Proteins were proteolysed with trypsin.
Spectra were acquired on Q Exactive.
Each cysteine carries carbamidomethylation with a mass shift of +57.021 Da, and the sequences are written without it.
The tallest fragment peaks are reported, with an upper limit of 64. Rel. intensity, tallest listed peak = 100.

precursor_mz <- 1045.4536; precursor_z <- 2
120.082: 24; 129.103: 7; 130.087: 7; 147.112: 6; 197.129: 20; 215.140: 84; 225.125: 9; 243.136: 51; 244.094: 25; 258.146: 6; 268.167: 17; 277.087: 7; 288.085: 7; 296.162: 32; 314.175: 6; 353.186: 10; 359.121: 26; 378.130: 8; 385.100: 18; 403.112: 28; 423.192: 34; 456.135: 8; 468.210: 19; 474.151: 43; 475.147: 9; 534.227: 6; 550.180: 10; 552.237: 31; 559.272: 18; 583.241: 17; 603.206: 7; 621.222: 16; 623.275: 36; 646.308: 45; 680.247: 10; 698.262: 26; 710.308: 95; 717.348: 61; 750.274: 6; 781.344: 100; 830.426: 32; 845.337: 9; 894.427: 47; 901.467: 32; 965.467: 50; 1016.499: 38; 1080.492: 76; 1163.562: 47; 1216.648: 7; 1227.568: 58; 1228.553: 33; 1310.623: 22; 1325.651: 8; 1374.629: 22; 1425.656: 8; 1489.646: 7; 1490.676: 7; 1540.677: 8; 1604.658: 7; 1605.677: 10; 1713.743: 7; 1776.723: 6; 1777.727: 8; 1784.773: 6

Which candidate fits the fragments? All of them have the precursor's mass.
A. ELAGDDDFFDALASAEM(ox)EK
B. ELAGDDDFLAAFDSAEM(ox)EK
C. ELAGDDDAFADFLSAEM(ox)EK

ELAGDDDFFDALASAEM(ox)EK, listed as A. Matched b and y ions stand at 15 for A, 12 for B and 11 for C.

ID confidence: very high
Annotated peaks:
- 120.082: Imm-F
- 129.103: y1-H2O
- 130.087: y1-NH3
- 147.112: y1
- 215.140: a2
- 225.125: b2-H2O
- 243.136: b2
- 244.094: internal AGD
- 258.146: y2-H2O
- 277.087: internal EM(ox)
- 288.085: internal GDD
- 296.162: b3-H2O
- 314.175: b3
- 353.186: b4-H2O
- 359.121: internal AGDD
- 378.130: internal DDF
- 403.112: internal GDDD
- 423.192: y3
- 468.210: b5-H2O
- 534.227: y4-H2O
- 552.237: y4
- 559.272: y5-CH4SO
- 583.241: b6-H2O
- 623.275: y5
- 646.308: y6-CH4SO
- 698.262: b7-H2O
- 710.308: y6
- 717.348: y7-CH4SO
- 781.344: y7
- 830.426: y8-CH4SO
- 845.337: b8-H2O
- 894.427: y8
- 901.467: y9-CH4SO
- 965.467: y9
- 1016.499: y10-CH4SO
- 1080.492: y10
- 1163.562: y11-CH4SO
- 1227.568: y11
- 1374.629: y12
- 1425.656: y13-CH4SO
- 1489.646: y13
- 1776.723: y16
- 1777.727: y16 M+1